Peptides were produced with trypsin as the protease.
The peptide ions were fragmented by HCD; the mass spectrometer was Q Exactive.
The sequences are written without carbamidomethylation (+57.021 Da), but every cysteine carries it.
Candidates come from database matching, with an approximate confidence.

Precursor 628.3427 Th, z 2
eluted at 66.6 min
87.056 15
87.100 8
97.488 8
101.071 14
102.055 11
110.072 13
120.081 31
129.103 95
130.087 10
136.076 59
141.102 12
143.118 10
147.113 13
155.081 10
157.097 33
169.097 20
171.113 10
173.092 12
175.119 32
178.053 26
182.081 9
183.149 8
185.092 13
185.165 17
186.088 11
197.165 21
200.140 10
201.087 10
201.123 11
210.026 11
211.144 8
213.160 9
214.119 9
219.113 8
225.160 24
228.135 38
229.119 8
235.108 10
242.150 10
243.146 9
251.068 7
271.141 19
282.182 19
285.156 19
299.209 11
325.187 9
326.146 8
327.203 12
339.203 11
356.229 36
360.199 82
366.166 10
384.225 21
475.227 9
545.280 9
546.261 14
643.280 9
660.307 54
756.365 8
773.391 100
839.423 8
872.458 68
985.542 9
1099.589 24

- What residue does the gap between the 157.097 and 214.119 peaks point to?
  Observed difference: 57.022. Matching residue: glycine (G). Residue mass: 57.021.

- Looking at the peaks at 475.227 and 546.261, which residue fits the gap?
  Observed 71.034, residue mass 71.037, matched to alanine (A).

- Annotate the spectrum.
  y1+	175.12
y3+	360.20
y4+	475.23
y5+	546.26
y6+	660.31
y7+	773.39
y8+	872.46
y9+	985.54
y11+	1099.59
b2+	157.10
b3+	214.12
b4+	271.14
b5+	384.23
y6-NH3+	643.28
y7-NH3+	756.37
a2+	129.10
a4+	243.15
a5+	356.23
int. GL-CO	143.12
int. GL	171.11
int. LV-CO	185.17
int. NA	186.09
int. IN-CO	200.14
int. LV	213.16
int. IN	228.14
int. VIN	327.20
Imm-N	87.06
Imm-Q	101.07

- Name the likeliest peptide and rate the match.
  1) GVGGLVINADGQR (confidence 0.90)

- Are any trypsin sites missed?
  None present.

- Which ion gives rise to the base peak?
  mz=773.391; ion=y7+; description=the last 7 residues (INADGQR), charge 1+